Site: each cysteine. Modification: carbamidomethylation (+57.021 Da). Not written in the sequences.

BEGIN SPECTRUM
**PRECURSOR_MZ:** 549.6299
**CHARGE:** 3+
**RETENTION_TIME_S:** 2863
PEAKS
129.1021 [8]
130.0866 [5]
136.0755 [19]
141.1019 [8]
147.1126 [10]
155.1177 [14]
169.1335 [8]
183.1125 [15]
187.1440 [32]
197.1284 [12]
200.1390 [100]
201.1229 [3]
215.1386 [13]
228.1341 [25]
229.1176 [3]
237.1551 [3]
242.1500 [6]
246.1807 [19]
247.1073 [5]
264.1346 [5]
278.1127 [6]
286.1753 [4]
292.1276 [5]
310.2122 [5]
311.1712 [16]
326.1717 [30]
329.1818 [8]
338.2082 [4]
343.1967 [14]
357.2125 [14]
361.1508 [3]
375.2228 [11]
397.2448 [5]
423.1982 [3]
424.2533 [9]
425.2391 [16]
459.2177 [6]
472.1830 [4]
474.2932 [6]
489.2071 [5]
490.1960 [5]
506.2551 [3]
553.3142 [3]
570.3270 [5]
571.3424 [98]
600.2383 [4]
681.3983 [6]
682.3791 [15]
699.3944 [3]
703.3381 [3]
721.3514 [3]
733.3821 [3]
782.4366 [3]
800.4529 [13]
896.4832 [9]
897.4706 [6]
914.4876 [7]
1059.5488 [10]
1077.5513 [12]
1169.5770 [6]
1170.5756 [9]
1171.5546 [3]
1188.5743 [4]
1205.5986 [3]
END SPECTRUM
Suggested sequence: NITIQYNTQPVEVK
Estimated confidence: 99%
Modifications: none | Formula: C73H119N19O24 | Monoisotopic mass: 1645.8675 Da | Precursor error: +0.2 ppm | Share of listed intensity explained: 84% | Backbone bonds with an ion: 12 of 13 | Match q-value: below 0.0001 | Protein match: Phenol 2-monooxygenase (SMACR_03046, A0A8S8ZU06) | Organism: Sordaria macrospora | Order not shown by the fragments: N1-I2
Matched peaks:
y1-H2O 129.1021
y1-NH3 130.0866
imm. Y 136.0755
y1 147.1126
int(PV-CO) 169.1335
int(IT-CO) 187.1440
int(PV) 197.1284
a2 200.1390
int(VE-CO) 201.1229
int(IT) 215.1386
b2 228.1341
int(VE) 229.1176
int(IQ) 242.1500
y2 246.1807
int(QY-CO) 264.1346
int(YN) 278.1127
y5++ 286.1753
int(QY) 292.1276
b3-H2O 311.1712
int(PVE) 326.1717
b3 329.1818
int(TIQ) 343.1967
y3-H2O 357.2125
y3 375.2228
b4-H2O 424.2533
b4-NH3 425.2391
y4 474.2932
b5 570.3270
y5 571.3424
y6-H2O 681.3983
y6-NH3 682.3791
y6 699.3944
b6 733.3821
y7-H2O 782.4366
y7 800.4529
y8-H2O 896.4832
y8-NH3 897.4706
y8 914.4876
y9-H2O 1059.5488
y9 1077.5513
y10-NH3 1188.5743
y10 1205.5986

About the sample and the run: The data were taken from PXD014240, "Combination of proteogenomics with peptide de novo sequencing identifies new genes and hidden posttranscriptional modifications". The sample analysed here came from Sordaria macrospora. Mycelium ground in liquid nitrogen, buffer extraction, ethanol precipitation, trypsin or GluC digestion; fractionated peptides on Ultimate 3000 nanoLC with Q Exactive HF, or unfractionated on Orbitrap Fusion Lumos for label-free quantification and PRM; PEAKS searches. Recorded for this sample: strain: R19027 (wild type); genotype: wild type; genome: PRJNA391581; material: mycelium; time: 7 days; medium: BMM liquid medium; method: trypsin digestion, pH 8. Cleavage enzyme: trypsin.